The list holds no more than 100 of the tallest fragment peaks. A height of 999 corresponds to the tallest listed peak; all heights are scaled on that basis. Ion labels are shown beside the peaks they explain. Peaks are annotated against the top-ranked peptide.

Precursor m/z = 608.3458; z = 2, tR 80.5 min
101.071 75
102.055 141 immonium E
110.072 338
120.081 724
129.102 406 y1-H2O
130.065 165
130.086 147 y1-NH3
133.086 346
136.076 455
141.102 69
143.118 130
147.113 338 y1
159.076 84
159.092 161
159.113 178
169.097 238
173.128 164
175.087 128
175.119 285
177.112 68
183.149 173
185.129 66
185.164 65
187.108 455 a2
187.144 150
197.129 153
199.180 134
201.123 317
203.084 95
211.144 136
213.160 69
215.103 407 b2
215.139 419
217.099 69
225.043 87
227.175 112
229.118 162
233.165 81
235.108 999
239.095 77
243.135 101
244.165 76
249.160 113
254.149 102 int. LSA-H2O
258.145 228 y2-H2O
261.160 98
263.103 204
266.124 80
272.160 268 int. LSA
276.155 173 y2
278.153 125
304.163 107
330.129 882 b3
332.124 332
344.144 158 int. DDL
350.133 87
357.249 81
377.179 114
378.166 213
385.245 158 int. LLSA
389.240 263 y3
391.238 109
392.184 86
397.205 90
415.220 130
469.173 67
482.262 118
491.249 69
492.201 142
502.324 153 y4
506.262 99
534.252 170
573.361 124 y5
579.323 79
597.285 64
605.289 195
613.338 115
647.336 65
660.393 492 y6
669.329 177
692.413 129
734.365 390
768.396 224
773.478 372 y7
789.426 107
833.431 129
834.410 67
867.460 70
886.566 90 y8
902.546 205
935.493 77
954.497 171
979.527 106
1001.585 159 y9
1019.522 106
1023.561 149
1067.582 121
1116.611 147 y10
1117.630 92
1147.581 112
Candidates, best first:
1. VDDLLSALLEK - 0.99
Chemical formula: C54H94N12O19
Mass error: +1.0 ppm
Explained intensity: 31%
Bond coverage: 10 of 10
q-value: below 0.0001
From protein: Kinesin-like kinetochore motor protein CENP-meta (cmet, Q9NCG0)
Location: 623-633
Residues the ladder does not order: none

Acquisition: In terms of species, the sample is from Drosophila melanogaster. enzyme=trypsin. Fragmentation was carried out by HCD, with Q Exactive as the instrument.